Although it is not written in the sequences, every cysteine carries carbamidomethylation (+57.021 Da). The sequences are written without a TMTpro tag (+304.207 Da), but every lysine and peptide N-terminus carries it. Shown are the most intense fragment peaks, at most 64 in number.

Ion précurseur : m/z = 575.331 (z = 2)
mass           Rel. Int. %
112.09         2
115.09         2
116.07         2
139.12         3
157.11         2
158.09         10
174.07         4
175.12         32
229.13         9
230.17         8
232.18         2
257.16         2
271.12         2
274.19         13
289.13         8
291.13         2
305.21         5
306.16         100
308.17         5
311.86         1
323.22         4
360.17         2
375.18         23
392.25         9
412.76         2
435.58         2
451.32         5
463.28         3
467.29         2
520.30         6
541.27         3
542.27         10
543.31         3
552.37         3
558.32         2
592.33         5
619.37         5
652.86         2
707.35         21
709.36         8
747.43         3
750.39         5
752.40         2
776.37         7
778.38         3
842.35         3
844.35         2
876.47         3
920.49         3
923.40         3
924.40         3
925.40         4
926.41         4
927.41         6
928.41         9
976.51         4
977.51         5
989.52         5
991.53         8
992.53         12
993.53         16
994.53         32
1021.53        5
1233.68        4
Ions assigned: 175.12 -> y_1 +R | 274.19 -> y_2 +V | 392.25 -> b_1 +S | 520.30 -> b_2 +Q | 619.37 -> b_3 +V | 747.43 -> b_4 +Q | 876.47 -> b_5 +E | 157.11 -> y_1-H2O | 158.09 -> y_1-NH3 | 257.16 -> y_2-NH3 | 112.09 -> immonium R-NH3 | 305.21 -> cleaved tag
Best candidate: SQVQEVR (confidence 0.99)
Modified residues: only the fixed ones | Calculated mass: 1148.6474 Da | Matched intensity: 19% | Cleavages seen: 6 of 6 | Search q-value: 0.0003 | Source protein: Diablo IAP-binding mitochondrial protein (Diablo, Q9JIQ3) | Location: 190-196 | Species: Mus musculus | Precursor neutral mass: 1148.647 Da | Order taken from the database: none

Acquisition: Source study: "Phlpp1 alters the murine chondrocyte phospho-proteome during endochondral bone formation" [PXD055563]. In terms of species, the sample is from Mus musculus. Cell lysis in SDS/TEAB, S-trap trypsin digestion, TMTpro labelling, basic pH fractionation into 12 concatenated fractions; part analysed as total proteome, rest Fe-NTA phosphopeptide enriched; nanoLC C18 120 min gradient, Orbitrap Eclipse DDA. Experimental condition: material: chondrocytes; extract: total protein (unenriched); fraction: 04. The peptides result from digestion with trypsin.